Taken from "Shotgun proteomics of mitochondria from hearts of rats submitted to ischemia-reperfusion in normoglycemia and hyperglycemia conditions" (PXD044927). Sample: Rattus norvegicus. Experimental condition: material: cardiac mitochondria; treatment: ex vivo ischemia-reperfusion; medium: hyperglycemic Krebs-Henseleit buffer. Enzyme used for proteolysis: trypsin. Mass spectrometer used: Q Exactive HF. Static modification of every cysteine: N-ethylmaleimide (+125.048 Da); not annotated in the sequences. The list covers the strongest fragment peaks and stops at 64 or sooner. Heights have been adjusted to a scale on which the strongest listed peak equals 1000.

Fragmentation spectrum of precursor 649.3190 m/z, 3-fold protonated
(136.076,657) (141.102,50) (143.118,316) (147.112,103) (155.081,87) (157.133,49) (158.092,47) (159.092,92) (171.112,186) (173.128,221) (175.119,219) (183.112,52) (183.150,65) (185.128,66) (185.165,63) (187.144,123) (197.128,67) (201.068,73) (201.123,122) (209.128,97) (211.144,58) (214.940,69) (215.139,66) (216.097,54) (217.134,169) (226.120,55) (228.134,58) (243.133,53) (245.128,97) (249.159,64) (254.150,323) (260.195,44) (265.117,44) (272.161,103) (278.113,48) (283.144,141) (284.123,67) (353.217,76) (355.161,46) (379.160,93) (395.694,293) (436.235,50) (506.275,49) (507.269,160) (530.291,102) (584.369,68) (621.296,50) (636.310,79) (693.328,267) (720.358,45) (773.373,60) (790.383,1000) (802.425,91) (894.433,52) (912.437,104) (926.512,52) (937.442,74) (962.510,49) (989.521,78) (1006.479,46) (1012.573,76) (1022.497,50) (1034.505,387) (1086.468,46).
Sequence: AVTVYTNYPFPGEAFNR
ID confidence: very strong
Modifications: none
Theoretical neutral mass: 1944.9370 Da
Share of listed intensity explained: 70%
Backbone bonds with an ion: 10 of 16
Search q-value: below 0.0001
From protein: Glycogen debranching enzyme (Agl, A6HVA9)
Residues: 43-59
Observed mass: 1944.935 Da
Residues the ladder does not order: A1-V2, V4-Y8, F15-N16
Ion assignments: 175.119 = y1, 436.235 = y3, 507.269 = y4, 636.310 = y5, 693.328 = y6, 790.383 = y7, 395.694 = y7²⁺, 937.442 = y8, 1034.505 = y9, 171.112 = b2, 272.161 = b3, 912.437 = b8, 158.092 = y1-NH3, 254.150 = b3-H2O, 353.217 = b4-H2O, 894.433 = b8-H2O, 143.118 = a2, 155.081 = int. PG, 173.128 = int. VT-CO, 183.112 = int. VT-H2O, 201.123 = int. VT, 216.097 = int. TN, 217.134 = int. PF-CO, 245.128 = int. PF, 265.117 = int. YT, 278.113 = int. NY, 284.123 = int. PGE, 355.161 = int. PGEA, 379.160 = int. YTN, 136.076 = imm. Y